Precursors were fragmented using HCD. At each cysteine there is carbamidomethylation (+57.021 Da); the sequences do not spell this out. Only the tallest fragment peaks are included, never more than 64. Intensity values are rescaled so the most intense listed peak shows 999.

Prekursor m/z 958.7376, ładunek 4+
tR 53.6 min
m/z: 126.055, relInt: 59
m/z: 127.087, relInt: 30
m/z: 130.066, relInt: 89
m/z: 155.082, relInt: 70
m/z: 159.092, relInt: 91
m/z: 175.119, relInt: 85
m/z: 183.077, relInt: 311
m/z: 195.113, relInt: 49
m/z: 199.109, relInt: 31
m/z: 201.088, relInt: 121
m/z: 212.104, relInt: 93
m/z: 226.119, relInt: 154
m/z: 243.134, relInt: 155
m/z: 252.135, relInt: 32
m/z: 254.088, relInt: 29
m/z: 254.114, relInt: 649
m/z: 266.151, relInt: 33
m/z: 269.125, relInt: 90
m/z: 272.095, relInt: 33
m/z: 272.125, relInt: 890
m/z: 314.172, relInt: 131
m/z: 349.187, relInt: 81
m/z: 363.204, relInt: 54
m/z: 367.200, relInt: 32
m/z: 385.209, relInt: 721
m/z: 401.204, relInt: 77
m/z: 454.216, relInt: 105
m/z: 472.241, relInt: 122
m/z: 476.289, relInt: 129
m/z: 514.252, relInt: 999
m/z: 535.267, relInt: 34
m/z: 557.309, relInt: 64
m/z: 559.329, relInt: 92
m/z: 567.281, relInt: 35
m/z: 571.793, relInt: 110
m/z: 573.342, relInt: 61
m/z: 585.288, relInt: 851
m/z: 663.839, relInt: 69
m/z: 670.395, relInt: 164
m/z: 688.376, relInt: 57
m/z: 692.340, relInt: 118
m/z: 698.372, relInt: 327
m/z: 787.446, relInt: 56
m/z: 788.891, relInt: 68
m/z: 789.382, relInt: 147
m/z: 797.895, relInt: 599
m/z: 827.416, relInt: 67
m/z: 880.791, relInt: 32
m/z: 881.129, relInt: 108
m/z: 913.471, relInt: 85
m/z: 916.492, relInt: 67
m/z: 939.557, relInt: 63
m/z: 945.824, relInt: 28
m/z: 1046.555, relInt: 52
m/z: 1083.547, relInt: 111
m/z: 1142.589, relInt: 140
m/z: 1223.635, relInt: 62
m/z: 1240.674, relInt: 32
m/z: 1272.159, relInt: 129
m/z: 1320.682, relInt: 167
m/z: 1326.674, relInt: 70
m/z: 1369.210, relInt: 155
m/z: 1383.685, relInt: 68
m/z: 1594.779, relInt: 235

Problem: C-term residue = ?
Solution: That is arginine (R).

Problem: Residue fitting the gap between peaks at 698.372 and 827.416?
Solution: Peak-to-peak difference 129.044; matches glutamate (E), residue mass 129.043.

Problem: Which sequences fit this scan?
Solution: [Acetyl]-ASALEALEGGGPPPPPALPTWSVPNGPSPEEVEQQKR
P(correct): 0.99

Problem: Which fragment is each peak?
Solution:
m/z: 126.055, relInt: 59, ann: ?
m/z: 127.087, relInt: 30, ann: internal GP-CO
m/z: 130.066, relInt: 89, ann: ?
m/z: 155.082, relInt: 70, ann: internal GP
m/z: 159.092, relInt: 91, ann: immonium W
m/z: 175.119, relInt: 85, ann: y1
m/z: 183.077, relInt: 311, ann: b2-H2O
m/z: 195.113, relInt: 49, ann: internal PP
m/z: 199.109, relInt: 31, ann: internal PT
m/z: 201.088, relInt: 121, ann: b2
m/z: 212.104, relInt: 93, ann: internal PN
m/z: 226.119, relInt: 154, ann: ?
m/z: 243.134, relInt: 155, ann: internal LE
m/z: 252.135, relInt: 32, ann: internal GPP
m/z: 254.088, relInt: 29, ann: ?
m/z: 254.114, relInt: 649, ann: b3-H2O
m/z: 266.151, relInt: 33, ann: internal PPA
m/z: 269.125, relInt: 90, ann: internal PNG
m/z: 272.095, relInt: 33, ann: ?
m/z: 272.125, relInt: 890, ann: b3
m/z: 314.172, relInt: 131, ann: internal ALE
m/z: 349.187, relInt: 81, ann: y8^3
m/z: 363.204, relInt: 54, ann: internal PPPA
m/z: 367.200, relInt: 32, ann: b4-H2O
m/z: 385.209, relInt: 721, ann: b4
m/z: 401.204, relInt: 77, ann: internal SALE
m/z: 454.216, relInt: 105, ann: ?
m/z: 472.241, relInt: 122, ann: ?
m/z: 476.289, relInt: 129, ann: internal PPPAL
m/z: 514.252, relInt: 999, ann: b5
m/z: 535.267, relInt: 34, ann: ?
m/z: 557.309, relInt: 64, ann: internal PPPPPA
m/z: 559.329, relInt: 92, ann: y4
m/z: 567.281, relInt: 35, ann: b6-H2O
m/z: 571.793, relInt: 110, ann: y9^2
m/z: 573.342, relInt: 61, ann: internal PPPPAL
m/z: 585.288, relInt: 851, ann: b6
m/z: 663.839, relInt: 69, ann: y11^2
m/z: 670.395, relInt: 164, ann: ?
m/z: 688.376, relInt: 57, ann: y5
m/z: 692.340, relInt: 118, ann: y12^2
m/z: 698.372, relInt: 327, ann: b7
m/z: 787.446, relInt: 56, ann: y6
m/z: 788.891, relInt: 68, ann: y14-H2O^2
m/z: 789.382, relInt: 147, ann: y14-NH3^2
m/z: 797.895, relInt: 599, ann: y14^2
m/z: 827.416, relInt: 67, ann: b8
m/z: 880.791, relInt: 32, ann: y24^3
m/z: 881.129, relInt: 108, ann: ?
m/z: 913.471, relInt: 85, ann: ?
m/z: 916.492, relInt: 67, ann: y7
m/z: 939.557, relInt: 63, ann: ?
m/z: 945.824, relInt: 28, ann: ?
m/z: 1046.555, relInt: 52, ann: ?
m/z: 1083.547, relInt: 111, ann: ?
m/z: 1142.589, relInt: 140, ann: y9
m/z: 1223.635, relInt: 62, ann: y22^2
m/z: 1240.674, relInt: 32, ann: ?
m/z: 1272.159, relInt: 129, ann: y23^2
m/z: 1320.682, relInt: 167, ann: y24^2
m/z: 1326.674, relInt: 70, ann: y11
m/z: 1369.210, relInt: 155, ann: y25^2
m/z: 1383.685, relInt: 68, ann: y12
m/z: 1594.779, relInt: 235, ann: y14

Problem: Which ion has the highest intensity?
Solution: m/z 514.252 is identified as b5, representing the first 5 residues (ASALE), charge 1+.

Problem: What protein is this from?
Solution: Vasodilator-stimulated phosphoprotein (VASP, P50552), residues 107 to 143.

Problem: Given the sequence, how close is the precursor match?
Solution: Theoretical m/z = 958.7352, thus error = +2.5 ppm.

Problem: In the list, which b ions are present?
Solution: b2, b3, b4, b5, b6, b7 and b8.